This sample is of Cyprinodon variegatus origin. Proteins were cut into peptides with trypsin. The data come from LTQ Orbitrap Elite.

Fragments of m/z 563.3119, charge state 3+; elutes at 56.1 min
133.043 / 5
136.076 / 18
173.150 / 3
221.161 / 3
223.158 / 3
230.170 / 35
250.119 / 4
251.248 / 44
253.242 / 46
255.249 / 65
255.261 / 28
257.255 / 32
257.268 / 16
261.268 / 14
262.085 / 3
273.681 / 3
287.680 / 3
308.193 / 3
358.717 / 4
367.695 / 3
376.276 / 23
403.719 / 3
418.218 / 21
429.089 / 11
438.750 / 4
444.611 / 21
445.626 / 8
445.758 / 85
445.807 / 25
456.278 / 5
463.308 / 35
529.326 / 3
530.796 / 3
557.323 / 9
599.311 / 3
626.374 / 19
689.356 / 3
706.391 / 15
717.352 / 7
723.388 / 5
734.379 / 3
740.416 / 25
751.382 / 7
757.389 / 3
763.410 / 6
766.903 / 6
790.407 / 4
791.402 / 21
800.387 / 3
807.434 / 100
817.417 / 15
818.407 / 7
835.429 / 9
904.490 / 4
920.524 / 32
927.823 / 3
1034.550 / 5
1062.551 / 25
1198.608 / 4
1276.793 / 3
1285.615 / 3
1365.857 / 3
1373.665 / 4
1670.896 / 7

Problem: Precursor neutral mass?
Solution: That works out to 1686.914 Da: (m/z − 1.00728) × 3.

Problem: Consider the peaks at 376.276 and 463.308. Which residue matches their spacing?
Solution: Here the gap is 87.032, a match for serine (S) with its residue mass of 87.032.

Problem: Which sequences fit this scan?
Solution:
- (+229.16)-RSTC(+57.02)TINYSK(+229.16)	0.99

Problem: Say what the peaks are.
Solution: imm. C(cam) (133.043) | imm. Y (136.076) | cleaved tag (230.170) | b3 2+ (287.680) | b4 2+ (367.695) | y1 (376.276) | b5 2+ (418.218) | b2-NH3 (456.278) | y2 (463.308) | b3-NH3 (557.323) | y8-H2O 2+ (599.311) | y3 (626.374) | a4 (706.391) | b4-NH3 (717.352) | y4-NH3 (723.388) | b4 (734.379) | y4 (740.416) | a5 (807.434) | b5-H2O (817.417) | b5-NH3 (818.407) | b5 (835.429) | b7 (1062.551) | y8-NH3 (1198.608)

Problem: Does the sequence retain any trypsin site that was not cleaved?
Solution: missed=1; after R1.

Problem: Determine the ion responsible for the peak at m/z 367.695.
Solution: You are looking at b4 2+ at m/z 367.695, which corresponds to the first 4 residues (RSTC), charge 2+.

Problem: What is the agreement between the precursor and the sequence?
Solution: Calculation gives m/z 563.3116, hence an error of +0.6 ppm.

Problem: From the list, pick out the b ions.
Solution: b3, b4, b5 and b7.